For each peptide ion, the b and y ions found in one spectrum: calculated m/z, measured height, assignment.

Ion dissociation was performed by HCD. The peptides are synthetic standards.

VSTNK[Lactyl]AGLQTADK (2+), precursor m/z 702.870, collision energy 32
147.113 -> I=137 <y1>
187.108 -> I=149 <b2>
262.140 -> I=160 <y2>
288.155 -> I=14 <b3>
333.177 -> I=199 <y3>
338.187 -> I=26 <y6 2+>
402.198 -> I=85 <b4>
434.225 -> I=325 <y4>
502.275 -> I=40 <y9 2+>
559.296 -> I=69 <y10 2+>
562.283 -> I=144 <y5>
572.304 -> I=27 <b11 2+>
602.314 -> I=109 <b5>
609.820 -> I=11 <y11 2+>
673.352 -> I=32 <b6>
675.367 -> I=95 <y6>
730.373 -> I=31 <b7>
732.389 -> I=815 <y7>
803.426 -> I=1000 <y8>
843.457 -> I=12 <b8>
1003.542 -> I=94 <y9>
1117.585 -> I=28 <y10>

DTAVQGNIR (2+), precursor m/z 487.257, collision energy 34
175.119 -> I=243 <y1>
217.082 -> I=137 <b2>
288.119 -> I=234 <b3>
288.203 -> I=35 <y2>
294.167 -> I=20 <y5 2+>
343.701 -> I=26 <y6 2+>
387.187 -> I=49 <b4>
402.246 -> I=25 <y3>
459.267 -> I=511 <y4>
587.326 -> I=1000 <y5>
686.394 -> I=494 <y6>
757.432 -> I=448 <y7>

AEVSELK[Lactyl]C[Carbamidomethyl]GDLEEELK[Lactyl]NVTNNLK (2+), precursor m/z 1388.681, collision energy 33
147.113 -> I=198 <y1>
201.087 -> I=545 <b2>
260.197 -> I=109 <y2>
300.155 -> I=287 <b3>
374.240 -> I=248 <y3>
387.187 -> I=97 <b4>
488.283 -> I=382 <y4>
516.230 -> I=227 <b5>
589.330 -> I=1000 <y5>
629.314 -> I=134 <b6>
688.399 -> I=296 <y6>
802.442 -> I=745 <y7>
829.430 -> I=174 <b7>
1002.558 -> I=377 <y8>
1115.642 -> I=229 <y9>
1244.684 -> I=194 <y10>
1373.727 -> I=205 <y11>
1502.770 -> I=102 <y12>
1787.902 -> I=70 <y15>

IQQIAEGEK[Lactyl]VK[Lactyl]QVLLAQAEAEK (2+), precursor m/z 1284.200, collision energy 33
147.113 -> I=185 <y1>
242.150 -> I=815 <b2>
276.155 -> I=86 <y2>
347.193 -> I=277 <y3>
370.208 -> I=1000 <b3>
476.235 -> I=110 <y4>
483.293 -> I=189 <b4>
547.272 -> I=293 <y5>
554.330 -> I=83 <b5>
675.331 -> I=283 <y6>
746.368 -> I=821 <y7>
859.452 -> I=293 <y8>
972.536 -> I=375 <y9>
1069.552 -> I=72 <b9>
1071.604 -> I=260 <y10>
1199.663 -> I=237 <y11>
1399.779 -> I=453 <y12>
1498.848 -> I=240 <y13>
1698.964 -> I=92 <y14>
1885.028 -> I=134 <y16>

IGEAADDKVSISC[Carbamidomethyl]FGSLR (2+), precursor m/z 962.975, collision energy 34
171.113 -> I=212 <b2>
175.119 -> I=1000 <y1>
288.203 -> I=238 <y2>
300.155 -> I=159 <b3>
371.193 -> I=182 <b4>
826.388 -> I=367 <y7>
939.472 -> I=255 <y8>
1483.721 -> I=139 <y13>

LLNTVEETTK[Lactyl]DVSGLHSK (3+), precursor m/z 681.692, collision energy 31
147.113 -> I=1000 <y1>
227.175 -> I=798 <b2>
234.145 -> I=595 <y2>
341.218 -> I=419 <b3>
364.208 -> I=239 <y7 2+>
371.204 -> I=590 <y3>
421.722 -> I=291 <y8 2+>
484.288 -> I=279 <y4>
521.780 -> I=130 <y9 2+>
541.309 -> I=381 <y5>
541.334 -> I=98 <b5>
622.828 -> I=176 <y11 2+>
628.341 -> I=703 <y6>
687.349 -> I=71 <y12 2+>
727.410 -> I=401 <y7>
751.870 -> I=342 <y13 2+>
801.404 -> I=131 <y14 2+>
842.437 -> I=637 <y8>
851.928 -> I=155 <y15 2+>
1001.515 -> I=77 <b9>
1042.553 -> I=471 <y9>
1143.600 -> I=390 <y10>
1244.648 -> I=438 <y11>
1373.691 -> I=161 <y12>
1502.733 -> I=236 <y13>

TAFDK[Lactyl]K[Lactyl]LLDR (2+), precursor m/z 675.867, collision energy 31
173.092 -> I=766 <b2>
175.119 -> I=1000 <y1>
290.146 -> I=286 <y2>
318.155 -> I=27 <b5 2+>
320.160 -> I=139 <b3>
403.230 -> I=432 <y3>
435.187 -> I=83 <b4>
458.777 -> I=83 <y6 2+>
516.314 -> I=747 <y4>
589.824 -> I=131 <y8 2+>
635.304 -> I=35 <b5>
716.430 -> I=417 <y5>
916.546 -> I=337 <y6>
1031.573 -> I=548 <y7>
1178.642 -> I=339 <y8>
1249.679 -> I=11 <y9>

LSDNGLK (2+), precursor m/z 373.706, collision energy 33
147.113 -> I=257 <y1>
201.123 -> I=267 <b2>
216.134 -> I=12 <y4 2+>
260.197 -> I=17 <y2>
316.150 -> I=45 <b3>
317.218 -> I=11 <y3>
633.320 -> I=1000 <y6>

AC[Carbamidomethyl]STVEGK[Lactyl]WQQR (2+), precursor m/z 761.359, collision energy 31
175.119 -> I=280 <y1>
303.178 -> I=186 <y2>
319.107 -> I=7 <b3>
431.236 -> I=333 <y3>
551.786 -> I=22 <y8 2+>
602.309 -> I=8 <y9 2+>
617.315 -> I=411 <y4>
705.287 -> I=8 <b7>
817.432 -> I=104 <y5>
874.453 -> I=839 <y6>
1003.496 -> I=1000 <y7>
1102.564 -> I=365 <y8>
1203.612 -> I=143 <y9>
1219.541 -> I=3 <b10>
1290.644 -> I=435 <y10>

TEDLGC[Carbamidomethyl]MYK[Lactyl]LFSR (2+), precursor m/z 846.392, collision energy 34
175.119 -> I=1000 <y1>
231.098 -> I=228 <b2>
262.151 -> I=152 <y2>
346.124 -> I=594 <b3>
522.303 -> I=125 <y4>
885.483 -> I=214 <y6>
1016.523 -> I=346 <y7>

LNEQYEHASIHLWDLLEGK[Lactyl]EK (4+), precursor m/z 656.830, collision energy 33
147.113 -> I=168 <y1>
228.134 -> I=345 <b2>
259.145 -> I=25 <y6 3+>
276.155 -> I=189 <y2>
357.177 -> I=140 <b3>
397.208 -> I=24 <y9 3+>
476.271 -> I=153 <y3>
479.237 -> I=24 <b12 3+>
518.284 -> I=336 <y12 3+>
533.293 -> I=931 <y4>
579.606 -> I=42 <b14 3+>
616.660 -> I=30 <y15 3+>
648.299 -> I=63 <b5>
661.810 -> I=339 <b11 2+>
662.336 -> I=1000 <y5>
714.029 -> I=38 <y17 3+>
718.352 -> I=70 <b12 2+>
720.380 -> I=120 <y11 2+>
775.420 -> I=683 <y6>
799.729 -> I=65 <y19 3+>
811.392 -> I=31 <b13 2+>
820.438 -> I=65 <y13 2+>
826.736 -> I=58 <b20 3+>
837.743 -> I=141 <y20 3+>
855.957 -> I=146 <y14 2+>
868.905 -> I=438 <b14 2+>
888.504 -> I=420 <y7>
924.486 -> I=177 <y15 2+>
989.007 -> I=120 <y16 2+>
1003.531 -> I=735 <y8>
1070.539 -> I=221 <y17 2+>
1072.469 -> I=209 <b9>
1185.553 -> I=106 <b10>
1189.610 -> I=862 <y9>
1302.694 -> I=297 <y10>
1322.612 -> I=41 <b11>
1439.753 -> I=95 <y11>
1639.869 -> I=36 <y13>
1710.906 -> I=46 <y14>

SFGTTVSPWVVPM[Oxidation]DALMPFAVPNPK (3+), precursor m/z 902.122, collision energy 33
147.113 -> I=250 <y1>
228.134 -> I=111 <y4 2+>
235.108 -> I=76 <b2>
244.166 -> I=488 <y2>
435.248 -> I=232 <y8 2+>
455.261 -> I=981 <y4>
554.330 -> I=112 <y5>
593.293 -> I=104 <b6>
625.367 -> I=116 <y6>
869.488 -> I=1000 <y8>
963.457 -> I=89 <b9>
1000.528 -> I=180 <y9>
1161.594 -> I=198 <b11>

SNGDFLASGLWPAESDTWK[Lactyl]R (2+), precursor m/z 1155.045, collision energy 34
175.119 -> I=494 <y1>
202.082 -> I=52 <b2>
374.131 -> I=63 <b4>
375.235 -> I=73 <y2>
561.314 -> I=110 <y3>
662.362 -> I=383 <y4>
864.421 -> I=182 <y6>
1064.501 -> I=63 <y8>
1161.553 -> I=1000 <y9>
1347.633 -> I=364 <y10>
1460.717 -> I=67 <y11>
1517.738 -> I=228 <y12>
1604.770 -> I=228 <y13>
1675.807 -> I=151 <y14>